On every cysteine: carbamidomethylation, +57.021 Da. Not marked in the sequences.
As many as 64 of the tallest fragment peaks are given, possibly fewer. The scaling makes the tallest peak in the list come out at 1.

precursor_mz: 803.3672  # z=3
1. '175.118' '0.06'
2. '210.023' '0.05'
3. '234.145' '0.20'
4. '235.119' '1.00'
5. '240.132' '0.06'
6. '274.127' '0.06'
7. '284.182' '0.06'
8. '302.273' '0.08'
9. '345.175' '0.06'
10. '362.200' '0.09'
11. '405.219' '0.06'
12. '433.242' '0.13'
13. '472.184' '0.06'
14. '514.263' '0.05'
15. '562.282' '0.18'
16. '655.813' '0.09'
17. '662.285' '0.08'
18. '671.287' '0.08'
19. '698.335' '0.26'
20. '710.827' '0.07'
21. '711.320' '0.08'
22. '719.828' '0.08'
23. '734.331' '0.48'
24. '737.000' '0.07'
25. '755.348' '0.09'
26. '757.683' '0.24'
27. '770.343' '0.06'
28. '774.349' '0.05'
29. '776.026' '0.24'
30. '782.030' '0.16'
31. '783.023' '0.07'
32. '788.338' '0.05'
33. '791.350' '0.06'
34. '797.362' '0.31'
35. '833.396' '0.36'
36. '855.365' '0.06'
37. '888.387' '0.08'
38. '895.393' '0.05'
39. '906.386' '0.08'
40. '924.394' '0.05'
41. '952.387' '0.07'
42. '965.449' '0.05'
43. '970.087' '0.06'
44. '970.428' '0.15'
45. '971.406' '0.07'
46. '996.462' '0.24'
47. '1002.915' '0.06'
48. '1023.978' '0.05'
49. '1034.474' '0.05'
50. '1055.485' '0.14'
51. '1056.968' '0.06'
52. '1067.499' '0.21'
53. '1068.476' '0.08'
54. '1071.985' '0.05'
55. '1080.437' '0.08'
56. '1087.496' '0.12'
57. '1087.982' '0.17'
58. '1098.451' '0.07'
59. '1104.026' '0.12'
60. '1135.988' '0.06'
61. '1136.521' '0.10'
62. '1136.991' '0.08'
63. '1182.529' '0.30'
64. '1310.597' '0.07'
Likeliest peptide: HPGIM[+15.9949]VGM[+15.9949]DQKDAYVGDEAQSK [near certain, 99%]
Modifications: oxidation on M5 and oxidation on M8
Elemental formula: C100H158N28O37S2
Precursor mass error: +0.6 ppm
Bonds covered: 14 of 21
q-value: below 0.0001
Protein's organism: Ectocarpus siliculosus
Peak identities:
235.119 b2
734.331 y7
833.396 y8
797.362 precursor-H2O+++
1182.529 y11
996.462 y9
757.683 y21+++
1067.499 y10
234.145 y2
562.282 y5
1087.982 b20++
782.030 precursor-CH4SO+++
970.428 b9
1055.485 y20-CH4SO++
433.242 y4
1087.496 y20++
655.813 y12++
362.200 y3
711.320 y13-NH3++
662.285 b12-H2O++
671.287 b12++
1098.451 b10
1310.597 y12
952.387 b9-H2O
710.827 y13-H2O++
274.127 b3-H2O
345.175 y3-NH3
405.219 b4
1034.474 b10-CH4SO
788.338 b14++

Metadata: Sample: Ectocarpus siliculosus. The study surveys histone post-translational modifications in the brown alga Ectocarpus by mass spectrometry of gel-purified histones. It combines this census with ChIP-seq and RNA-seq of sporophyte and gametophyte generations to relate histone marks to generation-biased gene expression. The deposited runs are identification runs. Proteolysis was carried out with trypsin. Mass spectrometer Q Exactive HF-X, fragmentation HCD.